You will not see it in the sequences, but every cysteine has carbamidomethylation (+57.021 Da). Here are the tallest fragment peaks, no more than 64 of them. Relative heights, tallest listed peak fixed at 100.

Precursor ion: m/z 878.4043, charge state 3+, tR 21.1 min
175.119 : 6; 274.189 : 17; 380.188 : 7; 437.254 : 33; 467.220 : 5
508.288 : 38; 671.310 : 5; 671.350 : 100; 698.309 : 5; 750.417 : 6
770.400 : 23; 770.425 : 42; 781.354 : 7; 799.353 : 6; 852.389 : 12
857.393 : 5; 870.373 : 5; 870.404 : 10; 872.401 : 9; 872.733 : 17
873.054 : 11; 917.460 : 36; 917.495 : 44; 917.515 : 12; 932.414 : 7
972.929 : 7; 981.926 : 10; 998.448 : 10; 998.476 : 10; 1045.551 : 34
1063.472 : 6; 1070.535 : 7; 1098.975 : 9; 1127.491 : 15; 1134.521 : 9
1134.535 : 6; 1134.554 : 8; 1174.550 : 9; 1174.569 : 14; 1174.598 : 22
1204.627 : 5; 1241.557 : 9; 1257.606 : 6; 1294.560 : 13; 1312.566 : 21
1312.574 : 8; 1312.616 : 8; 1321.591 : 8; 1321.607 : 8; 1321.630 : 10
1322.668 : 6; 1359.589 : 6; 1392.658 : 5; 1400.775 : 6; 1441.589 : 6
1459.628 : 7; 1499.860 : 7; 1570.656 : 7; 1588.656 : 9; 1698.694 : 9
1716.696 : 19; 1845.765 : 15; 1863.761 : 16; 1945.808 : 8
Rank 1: ELHSSGSTAQENAM(ox)EQFVYAYVR
Confidence: 0.99
Next best: nothing close
PTMs: oxidation on M14
Calculated mass: 2632.1864 Da
Precursor mass error: +1.8 ppm
Intensity explained: 71%
Bonds covered: 18 of 22
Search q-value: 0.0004
Measured neutral mass: 2632.191 Da
Stretches of unproven order: E1-H3, S5-S7
Fragment annotation: 175.119 = y1; 274.189 = y2; 437.254 = y3; 508.288 = y4; 671.350 = y5; 770.425 = y6; 917.495 = y7; 1045.551 = y8; 1174.598 = y9; 1321.630 = y10; 1392.658 = y11; 380.188 = b3; 467.220 = b4; 698.309 = b7; 799.353 = b8; 870.404 = b9; 998.448 = b10; 1127.491 = b11; 1241.557 = b12; 1312.574 = b13; 1459.628 = b14; 1588.656 = b15; 1716.696 = b16; 1863.761 = b17; 981.926 = b18++; 1063.472 = b19++; 1098.975 = b20++; 781.354 = b8-H2O; 852.389 = b9-H2O; 1294.560 = b13-H2O; 1441.589 = b14-H2O; 1570.656 = b15-H2O; 1698.694 = b16-H2O; 1845.765 = b17-H2O; 1945.808 = b18-NH3; 972.929 = b18-H2O++; 872.401 = parent-H2O+++; 872.733 = parent-NH3+++

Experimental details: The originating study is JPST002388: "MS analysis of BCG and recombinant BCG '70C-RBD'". The study checks expression of a recombinant fusion protein (MPB70 C-terminal region with the SARS-CoV-2 spike receptor-binding domain) in Mycobacterium bovis BCG. Culture filtrate and cell lysate of parental BCG and recombinant BCG 70C-RBD were separated by SDS-PAGE, and bands near 40 and 60 kDa were analysed by LC-MS/MS. Sauton medium cultures; culture filtrate and cell lysate separated by SDS-PAGE; 40 and 60 kDa bands excised, reduced, alkylated, in-gel trypsin digestion; nanoLC on TripleTOF 5600+ in data-dependent mode. Conditions of this sample: organism: Mycobacterium bovis BCG; medium: Sauton medium; extract: SDS-PAGE gel band, in-gel trypsin digest. The proteins underwent trypsin digestion. Spectra were acquired on TripleTOF 5600.